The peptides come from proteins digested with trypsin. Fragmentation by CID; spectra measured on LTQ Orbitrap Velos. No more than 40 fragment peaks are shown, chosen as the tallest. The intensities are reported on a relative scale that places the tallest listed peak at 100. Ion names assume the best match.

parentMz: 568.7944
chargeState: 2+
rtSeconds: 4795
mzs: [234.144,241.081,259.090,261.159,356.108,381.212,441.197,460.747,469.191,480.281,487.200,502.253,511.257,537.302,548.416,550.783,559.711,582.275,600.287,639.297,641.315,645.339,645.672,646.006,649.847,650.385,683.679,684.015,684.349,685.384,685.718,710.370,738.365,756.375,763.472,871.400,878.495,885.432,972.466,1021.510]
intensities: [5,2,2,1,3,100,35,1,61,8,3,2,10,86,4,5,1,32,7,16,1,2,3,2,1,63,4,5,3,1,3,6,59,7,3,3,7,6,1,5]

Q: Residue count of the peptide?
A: Residues: 10.

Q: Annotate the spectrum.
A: y2 +SK 234.14, y3 +F 381.21, y4 +V 480.28, y5 +G 537.30, y6 +L 650.39, y7 +I 763.47, y8 +D 878.50, b2 +EE 259.09, b4 +DI 487.20, b5 +L 600.29, b7 +GV 756.38, b2-H2O 241.08, b3-H2O 356.11, b4-H2O 469.19, b5-H2O 582.28, b6-H2O 639.30, b7-H2O 738.37, b8-H2O 885.43, b9-H2O 972.47

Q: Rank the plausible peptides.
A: EEDILGVFSK
Chance of being right: 0.99